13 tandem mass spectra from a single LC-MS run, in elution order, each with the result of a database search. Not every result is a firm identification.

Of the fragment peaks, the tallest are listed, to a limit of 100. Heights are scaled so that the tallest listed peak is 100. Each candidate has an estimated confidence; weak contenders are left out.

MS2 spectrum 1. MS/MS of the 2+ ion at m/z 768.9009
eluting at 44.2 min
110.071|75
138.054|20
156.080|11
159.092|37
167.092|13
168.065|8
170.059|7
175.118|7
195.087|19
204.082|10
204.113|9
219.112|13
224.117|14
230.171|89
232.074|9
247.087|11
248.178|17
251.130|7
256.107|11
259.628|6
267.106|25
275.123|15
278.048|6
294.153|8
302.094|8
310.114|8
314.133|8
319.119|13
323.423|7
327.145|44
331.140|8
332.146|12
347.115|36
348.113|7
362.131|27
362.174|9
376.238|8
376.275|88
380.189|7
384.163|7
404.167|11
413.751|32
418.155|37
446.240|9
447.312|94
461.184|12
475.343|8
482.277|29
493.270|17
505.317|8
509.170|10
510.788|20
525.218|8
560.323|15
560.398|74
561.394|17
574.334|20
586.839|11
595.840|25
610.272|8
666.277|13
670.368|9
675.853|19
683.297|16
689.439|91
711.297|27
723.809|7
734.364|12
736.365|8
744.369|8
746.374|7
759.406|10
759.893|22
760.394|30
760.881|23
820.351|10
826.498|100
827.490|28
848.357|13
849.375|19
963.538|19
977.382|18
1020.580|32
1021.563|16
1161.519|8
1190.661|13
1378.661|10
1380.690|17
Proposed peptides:
* WC[+57.0215]AVGHHEIAK[+229.1629] (99%)
Matched intensity: 67%
Annotated peaks:
  110.071 Imm-H
  159.092 Imm-W
  167.092 int. GH-CO
  195.087 int. GH
  230.171 cleaved tag
  232.074 int. C[+57.0215]A
  267.106 int. HE
  275.123 int. HH
  294.153 int. VGH
  319.119 a2
  331.140 int. C[+57.0215]AV
  332.146 int. GHH
  347.115 b2
  376.275 y1
  380.189 int. HEI
  404.167 int. HHE
  413.751 y5 2+
  418.155 b3
  447.312 y2
  461.184 int. GHHE
  482.277 y6 2+
  510.788 y7 2+
  560.323 y8 2+
  560.398 y3
  586.839 y9-H2O 2+
  595.840 y9 2+
  675.853 y10 2+
  689.439 y4
  711.297 b6
  759.893 p-H2O 2+
  760.394 p-NH3 2+
  826.498 y5
  848.357 b7
  963.538 y6
  977.382 b8
  1020.580 y7
  1161.519 b10
  1190.661 y9

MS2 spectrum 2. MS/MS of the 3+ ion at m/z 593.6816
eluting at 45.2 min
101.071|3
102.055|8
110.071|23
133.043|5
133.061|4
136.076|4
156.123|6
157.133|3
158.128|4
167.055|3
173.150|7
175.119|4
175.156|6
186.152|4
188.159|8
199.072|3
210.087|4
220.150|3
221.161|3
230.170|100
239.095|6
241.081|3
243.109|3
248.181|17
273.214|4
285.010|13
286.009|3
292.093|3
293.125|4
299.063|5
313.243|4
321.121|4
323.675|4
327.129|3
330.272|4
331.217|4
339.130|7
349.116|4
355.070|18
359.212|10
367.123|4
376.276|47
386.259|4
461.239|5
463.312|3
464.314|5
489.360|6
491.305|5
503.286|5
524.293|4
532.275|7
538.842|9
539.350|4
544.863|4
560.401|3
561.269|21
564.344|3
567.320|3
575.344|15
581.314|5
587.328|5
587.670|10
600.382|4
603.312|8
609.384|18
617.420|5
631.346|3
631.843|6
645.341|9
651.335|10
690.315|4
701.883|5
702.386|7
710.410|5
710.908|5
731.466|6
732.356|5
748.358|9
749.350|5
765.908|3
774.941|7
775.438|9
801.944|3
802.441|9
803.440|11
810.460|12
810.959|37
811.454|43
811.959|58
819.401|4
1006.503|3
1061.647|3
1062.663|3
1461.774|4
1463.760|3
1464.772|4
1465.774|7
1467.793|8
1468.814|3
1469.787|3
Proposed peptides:
* [+229.1629]-ESDEK[+229.1629]NQIK[+229.1629] as its M+1 isotope (99%)
Matched intensity: 33%; From protein: Apolipoprotein B (APOB, A0A8I3S4D1)
Annotated peaks:
  101.071 Imm-Q
  102.055 Imm-E
  230.170 cleaved tag
  331.217 a1
  359.212 b1
  376.276 y1
  489.360 y2
  524.293 b5 2+
  544.863 y5 2+
  561.269 b3
  581.314 b6 2+
  587.670 p-NH3 3+
  609.384 y6 2+
  617.420 y3
  645.341 b7 2+
  690.315 b4
  701.883 b8 2+
  702.386 b8 2+ isotope
  710.410 y8 2+
  710.908 y8 2+ isotope
  731.466 y4

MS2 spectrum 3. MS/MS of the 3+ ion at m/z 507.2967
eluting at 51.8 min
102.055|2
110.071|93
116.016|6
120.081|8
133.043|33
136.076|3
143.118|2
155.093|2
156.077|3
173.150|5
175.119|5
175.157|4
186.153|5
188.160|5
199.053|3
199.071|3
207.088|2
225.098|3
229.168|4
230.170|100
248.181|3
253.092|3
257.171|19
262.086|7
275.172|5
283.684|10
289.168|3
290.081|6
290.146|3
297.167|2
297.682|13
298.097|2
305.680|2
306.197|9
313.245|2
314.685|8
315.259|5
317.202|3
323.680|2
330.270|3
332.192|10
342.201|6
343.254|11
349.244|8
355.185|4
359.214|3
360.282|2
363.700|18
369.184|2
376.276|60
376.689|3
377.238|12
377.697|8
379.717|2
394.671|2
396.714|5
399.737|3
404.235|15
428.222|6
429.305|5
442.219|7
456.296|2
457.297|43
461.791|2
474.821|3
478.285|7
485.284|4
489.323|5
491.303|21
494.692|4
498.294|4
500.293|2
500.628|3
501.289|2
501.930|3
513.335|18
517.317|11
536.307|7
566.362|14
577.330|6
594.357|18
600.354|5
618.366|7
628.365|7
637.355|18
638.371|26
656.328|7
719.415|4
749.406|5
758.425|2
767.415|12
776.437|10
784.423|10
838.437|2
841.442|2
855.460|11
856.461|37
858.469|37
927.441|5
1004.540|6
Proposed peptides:
* [+229.1629]-SSITTGLDHK[+229.1629] as its M+3 isotope (99%)
Matched intensity: 39%; From protein: Apolipoprotein B (APOB, A0A8I3S4D1)
Annotated peaks:
  110.071 Imm-H
  230.170 cleaved tag
  257.171 y2 2+
  305.680 y3-H2O 2+
  314.685 y3 2+
  317.202 b1
  376.276 y1
  399.737 y5 2+
  404.235 b2
  489.323 a3
  500.293 p-H2O 3+
  500.628 p-H2O 3+ isotope
  513.335 y2
  517.317 b3
  600.354 b4-H2O
  618.366 b4
  628.365 y3
  719.415 b5
  758.425 b6-H2O
  776.437 b6
  1004.540 b8

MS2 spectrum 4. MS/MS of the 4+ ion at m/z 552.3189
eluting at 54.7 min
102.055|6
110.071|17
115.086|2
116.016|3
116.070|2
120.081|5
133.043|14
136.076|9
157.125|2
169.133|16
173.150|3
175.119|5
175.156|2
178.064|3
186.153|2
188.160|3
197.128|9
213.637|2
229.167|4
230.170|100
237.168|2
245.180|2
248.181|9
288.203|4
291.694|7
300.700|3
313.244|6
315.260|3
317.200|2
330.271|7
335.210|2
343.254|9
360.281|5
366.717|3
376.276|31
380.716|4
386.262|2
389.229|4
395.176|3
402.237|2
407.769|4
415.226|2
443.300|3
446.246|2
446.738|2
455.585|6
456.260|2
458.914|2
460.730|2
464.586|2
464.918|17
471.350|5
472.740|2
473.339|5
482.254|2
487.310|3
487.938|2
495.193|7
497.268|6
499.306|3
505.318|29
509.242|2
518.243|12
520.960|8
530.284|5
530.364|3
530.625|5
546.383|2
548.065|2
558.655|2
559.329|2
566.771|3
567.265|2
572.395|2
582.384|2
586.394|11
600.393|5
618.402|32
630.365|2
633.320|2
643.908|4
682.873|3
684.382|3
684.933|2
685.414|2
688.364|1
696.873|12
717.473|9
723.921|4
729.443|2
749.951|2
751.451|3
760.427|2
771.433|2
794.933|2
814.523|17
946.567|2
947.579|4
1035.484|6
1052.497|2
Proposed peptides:
* LK[+229.1629]EC[+57.0215]C[+57.0215]DK[+229.1629]PVLEK[+229.1629] (99%)
Matched intensity: 59%; From protein: Albumin (ALB, P49822)
Annotated peaks:
  102.055 Imm-E
  133.043 Imm-C(cam)
  230.170 cleaved tag
  291.694 b3-H2O 2+
  300.700 b3 2+
  376.276 y1
  380.716 b4 2+
  407.769 y5 2+
  460.730 b5 2+
  464.918 b7 3+
  471.350 b2
  487.310 y2-H2O
  497.268 b8 3+
  505.318 y2
  509.242 b6-H2O 2+
  518.243 b6 2+
  548.065 p-NH3 4+
  572.395 a3
  582.384 b3-H2O
  586.394 y6 2+
  600.393 b3
  618.402 y3
  633.320 int. C[+57.0215]DK[+229.1629]
  643.908 y7 2+
  688.364 b7-NH3 2+
  696.873 b7 2+
  717.473 y4
  723.921 y8 2+
  760.427 b4
  794.933 b9 2+
  814.523 y5
  1035.484 b6

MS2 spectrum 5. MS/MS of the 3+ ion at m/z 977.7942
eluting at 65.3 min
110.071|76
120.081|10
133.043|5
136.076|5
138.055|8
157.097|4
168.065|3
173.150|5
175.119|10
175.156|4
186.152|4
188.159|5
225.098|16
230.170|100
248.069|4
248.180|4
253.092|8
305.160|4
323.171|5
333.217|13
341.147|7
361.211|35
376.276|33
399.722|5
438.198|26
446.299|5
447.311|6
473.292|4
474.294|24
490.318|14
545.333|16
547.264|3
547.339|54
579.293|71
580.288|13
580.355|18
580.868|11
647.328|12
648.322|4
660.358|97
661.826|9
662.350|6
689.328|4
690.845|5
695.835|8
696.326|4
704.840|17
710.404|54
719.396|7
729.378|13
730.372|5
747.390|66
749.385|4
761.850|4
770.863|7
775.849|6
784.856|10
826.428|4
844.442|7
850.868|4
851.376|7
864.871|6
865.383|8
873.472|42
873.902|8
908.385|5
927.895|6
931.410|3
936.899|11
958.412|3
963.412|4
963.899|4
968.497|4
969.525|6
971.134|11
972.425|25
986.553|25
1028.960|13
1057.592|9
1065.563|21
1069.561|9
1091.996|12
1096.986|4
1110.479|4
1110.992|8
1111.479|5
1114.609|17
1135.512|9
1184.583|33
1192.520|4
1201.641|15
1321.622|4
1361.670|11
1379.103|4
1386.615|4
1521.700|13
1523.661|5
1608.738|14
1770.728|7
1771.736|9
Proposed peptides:
* [+229.1629]-MLADSPPQDHSC[+57.0215]C[+57.0215]SGALYYGNK[+229.1629] as its M+2 isotope (99%)
Matched intensity: 72%; From protein: Inter-alpha-trypsin inhibitor heavy chain 2 (ITIH2, A0A8C0LRI0)
Annotated peaks:
  110.071 Imm-H
  133.043 Imm-C(cam)
  136.076 Imm-Y
  225.098 int. HS
  230.170 cleaved tag
  248.069 int. SC[+57.0215]
  253.092 int. DH
  323.171 int. PPQ
  333.217 a1
  341.147 int. PQD
  361.211 b1
  376.276 y1
  438.198 int. PPQD
  446.299 a2
  473.292 y2-NH3
  474.294 b2
  490.318 y2
  545.333 b3
  547.339 y3
  660.358 b4
  695.835 b11-H2O 2+
  696.326 b11-NH3 2+
  704.840 b11 2+
  710.404 y4
  719.396 a5
  729.378 b5-H2O
  747.390 b5
  775.849 b12-H2O 2+
  784.856 b12 2+
  826.428 b6-H2O
  844.442 b6
  864.871 b13 2+
  873.472 y5
  908.385 b14 2+
  927.895 b15-H2O 2+
  936.899 b15 2+
  963.412 b16-H2O 2+
  963.899 b16-NH3 2+
  969.525 y6-NH3
  986.553 y6
  1028.960 b17 2+
  1057.592 y7
  1069.561 b8
  1091.996 y17 2+
  1110.479 b18 2+
  1114.609 y8
  1135.512 y18 2+
  1184.583 b9
  1201.641 y9
  1361.670 y10
  1521.700 y11
  1608.738 y12

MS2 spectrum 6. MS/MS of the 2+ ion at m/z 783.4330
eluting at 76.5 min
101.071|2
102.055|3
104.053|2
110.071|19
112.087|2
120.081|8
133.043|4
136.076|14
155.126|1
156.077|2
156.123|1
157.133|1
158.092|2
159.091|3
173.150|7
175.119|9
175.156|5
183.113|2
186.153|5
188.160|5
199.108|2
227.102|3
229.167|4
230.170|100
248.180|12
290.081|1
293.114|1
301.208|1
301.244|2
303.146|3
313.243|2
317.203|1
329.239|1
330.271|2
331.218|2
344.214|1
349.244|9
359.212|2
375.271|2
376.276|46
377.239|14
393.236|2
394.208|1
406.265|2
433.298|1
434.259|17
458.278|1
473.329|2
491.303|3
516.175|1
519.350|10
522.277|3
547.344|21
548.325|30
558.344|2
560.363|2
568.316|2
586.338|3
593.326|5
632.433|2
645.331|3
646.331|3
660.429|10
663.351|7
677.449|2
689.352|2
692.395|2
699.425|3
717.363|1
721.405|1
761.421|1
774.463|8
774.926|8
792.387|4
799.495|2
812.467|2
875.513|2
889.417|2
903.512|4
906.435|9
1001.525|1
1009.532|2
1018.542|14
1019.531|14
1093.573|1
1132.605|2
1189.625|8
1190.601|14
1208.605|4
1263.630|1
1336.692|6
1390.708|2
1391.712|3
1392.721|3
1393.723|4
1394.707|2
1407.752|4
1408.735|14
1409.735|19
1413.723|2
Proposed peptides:
* [+229.1629]-FGLLNEN[+0.9840]GDK[+229.1629] (99%)
Matched intensity: 55%
Annotated peaks:
  102.055 Imm-E
  120.081 Imm-F
  230.170 cleaved tag
  349.244 a1
  376.276 y1
  377.239 b1
  406.265 a2
  434.259 b2
  491.303 y2
  519.350 a3
  547.344 b3
  548.325 y3
  632.433 a4
  646.331 y4-NH3
  660.429 b4
  663.351 y4
  774.926 p-NH3 2+
  792.387 y5
  875.513 a6
  889.417 y6-NH3
  903.512 b6
  906.435 y6
  1018.542 b7
  1132.605 y8
  1189.625 y9

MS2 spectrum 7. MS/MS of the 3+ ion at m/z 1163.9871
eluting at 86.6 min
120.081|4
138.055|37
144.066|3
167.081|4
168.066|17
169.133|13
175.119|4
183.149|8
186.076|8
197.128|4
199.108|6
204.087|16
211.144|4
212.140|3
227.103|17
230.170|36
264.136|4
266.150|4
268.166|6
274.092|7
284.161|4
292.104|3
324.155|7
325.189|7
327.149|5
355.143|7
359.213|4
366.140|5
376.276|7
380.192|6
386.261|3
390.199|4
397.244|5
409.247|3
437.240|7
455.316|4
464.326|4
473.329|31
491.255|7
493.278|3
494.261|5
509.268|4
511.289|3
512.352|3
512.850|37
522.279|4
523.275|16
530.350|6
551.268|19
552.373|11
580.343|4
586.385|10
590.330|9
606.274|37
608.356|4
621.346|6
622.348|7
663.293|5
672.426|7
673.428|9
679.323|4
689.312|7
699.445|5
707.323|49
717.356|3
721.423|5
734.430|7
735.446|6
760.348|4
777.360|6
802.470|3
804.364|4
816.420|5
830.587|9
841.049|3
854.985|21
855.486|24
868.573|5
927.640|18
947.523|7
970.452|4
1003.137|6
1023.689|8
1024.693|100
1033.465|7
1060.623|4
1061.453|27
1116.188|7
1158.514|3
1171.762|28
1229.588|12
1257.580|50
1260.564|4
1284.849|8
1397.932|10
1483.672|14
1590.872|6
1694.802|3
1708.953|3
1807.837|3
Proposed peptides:
* [+229.1629]-C[+57.0215]TDTPPC[+57.0215]PVPEPLGGPSVLIFPPK[+229.1629]PK[+229.1629] as its M+2 isotope (99%)
Matched intensity: 65%
Annotated peaks:
  120.081 Imm-F
  169.133 int. PV-CO
  183.149 int. PL-CO
  197.128 int. PV
  199.108 int. TP
  211.144 int. PL
  227.103 int. PE
  230.170 cleaved tag
  266.150 int. PSV-H2O
  268.166 int. PLG
  284.161 int. PSV
  324.155 int. PEP
  325.189 int. PLGG
  355.143 int. PPC[+57.0215]
  376.276 y1
  390.199 b1
  397.244 int. PSVL
  437.240 int. PEPL
  455.316 y2-H2O
  464.326 y4 2+
  473.329 y2
  494.261 int. PEPLG
  512.850 y5 2+
  551.268 int. PPC[+57.0215]PV
  552.373 int. PPK[+229.1629]
  586.385 y6 2+
  606.274 b3
  689.312 b4-H2O
  699.445 int. FPPK[+229.1629]
  707.323 b4
  830.587 y3
  841.049 y11 2+
  927.640 y4
  1003.137 y15 2+
  1024.693 y5
  1033.465 a7
  1061.453 b7
  1116.188 y17 2+
  1158.514 b8
  1171.762 y6
  1229.588 a9
  1257.580 b9
  1284.849 y7
  1397.932 y8
  1483.672 b11

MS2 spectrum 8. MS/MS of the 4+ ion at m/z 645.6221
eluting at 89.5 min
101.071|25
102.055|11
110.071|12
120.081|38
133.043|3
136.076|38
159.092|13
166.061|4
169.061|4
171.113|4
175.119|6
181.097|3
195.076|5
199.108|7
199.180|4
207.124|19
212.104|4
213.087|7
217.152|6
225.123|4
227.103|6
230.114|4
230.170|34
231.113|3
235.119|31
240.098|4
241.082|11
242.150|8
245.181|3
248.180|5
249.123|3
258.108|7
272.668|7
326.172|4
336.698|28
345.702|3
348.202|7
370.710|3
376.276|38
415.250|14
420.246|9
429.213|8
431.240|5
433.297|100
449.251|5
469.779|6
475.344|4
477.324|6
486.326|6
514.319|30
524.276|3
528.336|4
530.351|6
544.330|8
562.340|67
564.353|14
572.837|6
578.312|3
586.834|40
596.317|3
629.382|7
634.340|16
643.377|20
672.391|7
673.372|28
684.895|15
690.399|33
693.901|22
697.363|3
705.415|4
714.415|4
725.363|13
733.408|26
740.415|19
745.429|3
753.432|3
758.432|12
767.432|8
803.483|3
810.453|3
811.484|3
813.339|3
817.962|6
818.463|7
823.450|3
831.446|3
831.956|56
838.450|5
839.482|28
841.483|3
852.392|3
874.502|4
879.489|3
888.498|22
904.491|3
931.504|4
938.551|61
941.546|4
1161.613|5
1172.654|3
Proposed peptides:
* [+229.1629]-GQVPEVVPHITFELLQEGK[+229.1629] as its M+1 isotope (99%)
Matched intensity: 75%; From protein: Alpha-1-B glycoprotein (A1BG, A0A8I3MIF9)
Annotated peaks:
  101.071 Imm-Q
  102.055 Imm-E
  110.071 Imm-H
  120.081 Imm-F
  199.108 int. PE-CO
  207.124 int. PH-CO
  217.152 y2 2+
  227.103 int. PE
  230.114 int. QE-CO
  230.170 cleaved tag
  231.113 int. TF-H2O
  235.119 int. PH
  240.098 int. QE-H2O
  242.150 int. LQ
  249.123 int. TF
  258.108 int. QE
  272.668 y3-H2O 2+
  326.172 int. VPE
  336.698 y4-H2O 2+
  345.702 y4 2+
  348.202 int. PHI
  376.276 y1
  415.250 b2
  433.297 y2
  449.251 int. PHIT
  486.326 a3
  514.319 b3
  544.330 y3-H2O
  562.340 y3
  586.834 b9 2+
  596.317 int. PHITF
  643.377 b10 2+
  672.391 y4-H2O
  673.372 y4-NH3
  684.895 b11-H2O 2+
  690.399 y4
  693.901 b11 2+
  725.363 int. PHITFE
  740.415 b5
  758.432 b12-H2O 2+
  767.432 b12 2+
  803.483 y5
  811.484 a6
  823.450 b13-NH3 2+
  831.956 b13 2+
  839.482 b6
  879.489 b14-H2O 2+
  888.498 b14 2+
  938.551 b7
  1172.654 b9

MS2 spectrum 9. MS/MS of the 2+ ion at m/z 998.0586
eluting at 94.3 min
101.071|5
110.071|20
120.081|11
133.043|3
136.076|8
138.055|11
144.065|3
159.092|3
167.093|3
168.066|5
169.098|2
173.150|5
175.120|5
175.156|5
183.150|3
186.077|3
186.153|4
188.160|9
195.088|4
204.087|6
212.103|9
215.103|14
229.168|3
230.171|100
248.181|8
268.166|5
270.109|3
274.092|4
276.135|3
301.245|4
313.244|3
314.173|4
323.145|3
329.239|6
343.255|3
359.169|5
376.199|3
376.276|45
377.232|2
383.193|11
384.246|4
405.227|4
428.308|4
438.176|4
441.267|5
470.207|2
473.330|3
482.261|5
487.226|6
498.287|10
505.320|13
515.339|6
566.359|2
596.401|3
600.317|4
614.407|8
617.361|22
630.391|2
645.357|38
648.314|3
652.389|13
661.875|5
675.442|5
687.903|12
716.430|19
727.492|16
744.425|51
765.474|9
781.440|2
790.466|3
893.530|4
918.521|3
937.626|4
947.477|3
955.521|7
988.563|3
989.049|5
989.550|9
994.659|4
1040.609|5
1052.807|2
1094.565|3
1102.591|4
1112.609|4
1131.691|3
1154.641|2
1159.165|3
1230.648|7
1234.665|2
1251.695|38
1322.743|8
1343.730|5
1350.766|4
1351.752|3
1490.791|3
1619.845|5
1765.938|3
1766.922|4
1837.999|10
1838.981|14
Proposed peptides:
* [+229.1629]-PGGGFVPNFQLFEK[+229.1629] (99%)
Matched intensity: 56%
Annotated peaks:
  101.071 Imm-Q
  120.081 Imm-F
  230.171 cleaved tag
  359.169 int. PNF
  376.276 y1
  384.246 b2
  441.267 b3
  498.287 b4
  505.320 y2
  600.317 int. PNFQL
  617.361 a5
  645.357 b5
  652.389 y3
  716.430 a6
  744.425 b6
  765.474 y4
  893.530 y5
  955.521 b8
  989.049 p-H2O 2+
  989.550 p-NH3 2+
  1040.609 y6
  1102.591 b9
  1154.641 y7
  1230.648 b10
  1234.665 y8-NH3
  1251.695 y8
  1343.730 b11
  1350.766 y9
  1490.791 b12
  1619.845 b13

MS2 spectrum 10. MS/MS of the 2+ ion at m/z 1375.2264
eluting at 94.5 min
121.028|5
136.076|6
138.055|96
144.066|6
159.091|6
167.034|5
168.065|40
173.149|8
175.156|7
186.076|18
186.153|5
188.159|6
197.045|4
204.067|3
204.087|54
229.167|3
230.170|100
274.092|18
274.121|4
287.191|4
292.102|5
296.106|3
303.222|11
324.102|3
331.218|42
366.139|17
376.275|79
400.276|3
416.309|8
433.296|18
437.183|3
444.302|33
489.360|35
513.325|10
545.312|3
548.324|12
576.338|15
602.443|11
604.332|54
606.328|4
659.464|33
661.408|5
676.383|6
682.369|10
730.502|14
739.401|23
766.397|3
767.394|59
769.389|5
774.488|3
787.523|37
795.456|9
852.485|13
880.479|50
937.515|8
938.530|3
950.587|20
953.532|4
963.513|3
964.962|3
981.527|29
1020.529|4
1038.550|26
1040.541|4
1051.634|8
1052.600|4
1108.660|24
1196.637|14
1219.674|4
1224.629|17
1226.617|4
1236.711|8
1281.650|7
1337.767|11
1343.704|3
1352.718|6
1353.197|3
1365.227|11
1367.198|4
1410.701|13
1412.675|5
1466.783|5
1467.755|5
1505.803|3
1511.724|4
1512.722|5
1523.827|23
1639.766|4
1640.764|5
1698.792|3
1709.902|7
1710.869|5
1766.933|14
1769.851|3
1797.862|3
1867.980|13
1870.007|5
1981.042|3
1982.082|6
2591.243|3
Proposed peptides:
* [+229.1629]-TLC[+57.0215]YITGWGETQGTYGAGLLK[+229.1629] as its M+2 isotope (99%)
Matched intensity: 64%; From protein: Plasminogen (PLG, P80009)
Annotated peaks:
  136.076 Imm-Y
  159.091 Imm-W
  230.170 cleaved tag
  274.121 int. LC[+57.0215]
  296.106 int. C[+57.0215]Y-CO
  303.222 a1
  324.102 int. C[+57.0215]Y
  331.218 b1
  376.275 y1
  416.309 a2
  437.183 int. LC[+57.0215]Y
  444.302 b2
  489.360 y2
  576.338 a3
  602.443 y3
  604.332 b3
  659.464 y4
  730.502 y5
  739.401 a4
  767.394 b4
  787.523 y6
  852.485 a5
  880.479 b5
  950.587 y7
  953.532 a6
  963.513 b6-H2O
  981.527 b6
  1020.529 b7-H2O
  1038.550 b7
  1051.634 y8
  1108.660 y9
  1196.637 a8
  1224.629 b8
  1236.711 y10
  1281.650 b9
  1337.767 y11
  1365.227 p-H2O 2+
  1410.701 b10
  1505.803 y13-H2O
  1523.827 y13
  1709.902 y14
  1766.933 y15
  1797.862 b14
  1867.980 y16
  1981.042 y17

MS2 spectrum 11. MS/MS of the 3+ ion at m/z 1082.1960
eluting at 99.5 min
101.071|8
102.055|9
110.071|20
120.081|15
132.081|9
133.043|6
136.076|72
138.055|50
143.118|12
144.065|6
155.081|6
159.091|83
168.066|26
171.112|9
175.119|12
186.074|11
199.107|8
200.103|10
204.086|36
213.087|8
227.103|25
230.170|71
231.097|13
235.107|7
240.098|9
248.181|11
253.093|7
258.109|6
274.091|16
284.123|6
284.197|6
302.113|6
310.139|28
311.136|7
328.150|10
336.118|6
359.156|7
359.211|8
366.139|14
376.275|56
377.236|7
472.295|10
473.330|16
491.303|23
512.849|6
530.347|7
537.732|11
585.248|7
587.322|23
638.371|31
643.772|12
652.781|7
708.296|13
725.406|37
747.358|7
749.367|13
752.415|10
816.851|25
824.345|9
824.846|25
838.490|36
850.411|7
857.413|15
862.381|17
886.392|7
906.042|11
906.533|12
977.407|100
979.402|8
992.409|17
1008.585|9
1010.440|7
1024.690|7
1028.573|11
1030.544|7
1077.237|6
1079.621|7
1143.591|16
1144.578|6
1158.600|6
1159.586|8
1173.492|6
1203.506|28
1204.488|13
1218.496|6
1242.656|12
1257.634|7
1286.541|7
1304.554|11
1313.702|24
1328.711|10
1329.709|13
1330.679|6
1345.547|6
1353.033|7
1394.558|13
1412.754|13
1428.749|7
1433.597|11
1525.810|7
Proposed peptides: none found

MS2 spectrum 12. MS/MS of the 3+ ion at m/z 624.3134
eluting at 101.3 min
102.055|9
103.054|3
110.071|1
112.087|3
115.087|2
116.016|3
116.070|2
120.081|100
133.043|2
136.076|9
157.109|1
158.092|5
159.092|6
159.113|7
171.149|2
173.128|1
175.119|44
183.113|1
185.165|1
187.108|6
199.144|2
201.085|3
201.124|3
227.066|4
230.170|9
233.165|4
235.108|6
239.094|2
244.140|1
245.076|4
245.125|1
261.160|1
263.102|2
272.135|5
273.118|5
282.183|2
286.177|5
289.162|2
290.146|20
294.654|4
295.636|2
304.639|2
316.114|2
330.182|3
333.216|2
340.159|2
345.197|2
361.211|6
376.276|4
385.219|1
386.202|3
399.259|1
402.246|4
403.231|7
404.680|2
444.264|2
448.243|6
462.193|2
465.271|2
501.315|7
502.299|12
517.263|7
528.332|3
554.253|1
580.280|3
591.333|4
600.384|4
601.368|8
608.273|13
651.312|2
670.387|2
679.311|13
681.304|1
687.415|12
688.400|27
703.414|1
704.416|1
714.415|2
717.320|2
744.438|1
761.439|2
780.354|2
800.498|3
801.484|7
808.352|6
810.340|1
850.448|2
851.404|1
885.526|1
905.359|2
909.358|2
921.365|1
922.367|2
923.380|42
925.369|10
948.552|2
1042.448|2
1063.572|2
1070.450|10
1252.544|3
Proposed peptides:
* [+229.1629]-MSC[+57.0215]AEDFLSVVLN[+0.9840]R (99%)
Matched intensity: 76%; From protein: Albumin (ALB, P49822)
Annotated peaks:
  102.055 Imm-E
  112.087 Imm-R-NH3
  120.081 Imm-F
  133.043 Imm-C(cam)
  157.109 y1-H2O
  158.092 y1-NH3
  159.113 int. SV-CO
  171.149 int. VV-CO
  173.128 int. LS-CO
  175.119 y1
  183.113 int. LS-H2O
  187.108 int. SV
  199.144 int. VV
  201.085 int. AE
  201.124 int. LS
  227.066 int. ED-H2O
  230.170 cleaved tag
  233.165 int. FL-CO
  235.108 int. DF-CO
  245.076 int. ED
  261.160 int. FL
  263.102 int. DF
  272.135 y2-H2O
  273.118 y2-NH3
  286.177 int. SVV
  290.146 y2
  316.114 int. AED
  333.216 a1
  361.211 b1
  385.219 y3-H2O
  386.202 y3-NH3
  399.259 int. LSVV
  403.231 y3
  448.243 b2
  502.299 y4
  580.280 a3
  601.368 y5
  608.273 b3
  651.312 a4
  670.387 y6-H2O
  679.311 b4
  688.400 y6
  780.354 a5
  801.484 y7
  808.352 b5
  923.380 b6
  948.552 y8
  1042.448 a7
  1063.572 y9
  1070.450 b7
  1252.544 b9-H2O

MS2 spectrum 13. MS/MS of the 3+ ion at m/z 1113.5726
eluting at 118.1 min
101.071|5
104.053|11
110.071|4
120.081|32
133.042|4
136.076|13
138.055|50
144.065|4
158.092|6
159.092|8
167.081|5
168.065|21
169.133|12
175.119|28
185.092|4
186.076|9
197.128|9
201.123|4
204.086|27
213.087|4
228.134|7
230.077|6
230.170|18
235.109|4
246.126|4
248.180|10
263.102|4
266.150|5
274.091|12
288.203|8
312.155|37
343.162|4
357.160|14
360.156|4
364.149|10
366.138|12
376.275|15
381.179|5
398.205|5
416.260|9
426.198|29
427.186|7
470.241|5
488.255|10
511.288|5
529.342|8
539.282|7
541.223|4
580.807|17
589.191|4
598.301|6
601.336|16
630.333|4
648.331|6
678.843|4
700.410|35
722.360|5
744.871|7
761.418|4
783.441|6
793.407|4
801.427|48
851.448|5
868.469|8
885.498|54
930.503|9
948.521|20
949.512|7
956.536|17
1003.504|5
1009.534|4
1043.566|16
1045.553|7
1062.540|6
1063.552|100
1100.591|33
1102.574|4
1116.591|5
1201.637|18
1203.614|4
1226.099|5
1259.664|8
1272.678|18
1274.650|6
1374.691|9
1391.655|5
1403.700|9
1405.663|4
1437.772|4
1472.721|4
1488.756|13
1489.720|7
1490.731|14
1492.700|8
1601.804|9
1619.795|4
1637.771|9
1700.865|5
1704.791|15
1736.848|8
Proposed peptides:
* [+229.1629]-EELVTFDPVDNIVFSMATGSAPMQLQLR as its M+1 isotope (99%)
Matched intensity: 63%
Annotated peaks:
  101.071 Imm-Q
  104.053 Imm-M
  120.081 Imm-F
  158.092 y1-NH3
  169.133 int. PV-CO
  175.119 y1
  185.092 int. DP-CO
  197.128 int. PV
  201.123 int. VT
  213.087 int. DP
  228.134 int. NI
  230.077 int. DN
  230.170 cleaved tag
  235.109 int. FS
  263.102 int. FD
  288.203 y2
  312.155 int. DPV
  343.162 int. DNI
  357.160 int. PMQ
  360.156 int. FDP
  364.149 int. TFD
  416.260 y3
  426.198 int. PVDN
  470.241 b2-H2O
  488.255 b2
  529.342 y4
  539.282 int. PVDNI
  598.301 int. PMQLQ
  601.336 b3
  700.410 b4
  783.441 b5-H2O
  868.469 y7-NH3
  885.498 y7
  930.503 b6-H2O
  948.521 b6
  956.536 y8
  1043.566 y9
  1045.553 b7-H2O
  1063.552 b7
  1100.591 y10
  1201.637 y11
  1259.664 b9
  1272.678 y12
  1374.691 b10
  1403.700 y13
  1472.721 y14-H2O
  1488.756 b11
  1490.731 y14
  1601.804 b12
  1619.795 y15-H2O
  1700.865 b13
  1736.848 y16

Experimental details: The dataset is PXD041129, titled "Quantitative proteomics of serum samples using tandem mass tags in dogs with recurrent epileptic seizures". The sample comes from Canis lupus. Serum proteins reduced, alkylated, acetone precipitated, trypsin digested, TMT six-plex labeled, combined with internal standard pool; nanoLC C18 120 min gradient, Q Exactive Plus DDA Top8. Conditions of this sample: material: serum. Proteolysis was carried out with trypsin.